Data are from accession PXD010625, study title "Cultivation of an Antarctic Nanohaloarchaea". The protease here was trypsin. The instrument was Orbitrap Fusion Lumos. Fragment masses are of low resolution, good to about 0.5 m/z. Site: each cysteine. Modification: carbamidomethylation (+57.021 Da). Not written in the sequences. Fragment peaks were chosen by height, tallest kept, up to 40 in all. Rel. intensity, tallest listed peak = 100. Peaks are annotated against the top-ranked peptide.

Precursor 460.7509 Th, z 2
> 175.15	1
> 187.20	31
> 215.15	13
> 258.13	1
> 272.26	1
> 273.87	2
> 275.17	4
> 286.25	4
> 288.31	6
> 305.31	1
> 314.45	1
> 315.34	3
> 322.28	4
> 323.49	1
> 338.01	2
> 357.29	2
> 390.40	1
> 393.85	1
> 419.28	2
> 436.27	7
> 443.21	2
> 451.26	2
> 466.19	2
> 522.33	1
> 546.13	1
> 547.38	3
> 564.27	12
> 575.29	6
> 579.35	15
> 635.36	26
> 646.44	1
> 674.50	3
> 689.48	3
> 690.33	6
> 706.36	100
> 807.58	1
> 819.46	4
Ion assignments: y1 +R at 175.15, y3 +FN at 436.27, y4 +Q at 564.27, y5 +A at 635.36, y6 +A at 706.36, y7 +L at 819.46, b2 +TL at 215.15, b3 +A at 286.25, y4-NH3 at 547.38, y6-NH3 at 689.48, a2 at 187.20
Proposed sequence: TLAAQFNR
Estimated confidence: 0.99
Modified residues: none; Formula: C40H65N13O12; Precursor error: -0.3 ppm; Intensity explained: 74%; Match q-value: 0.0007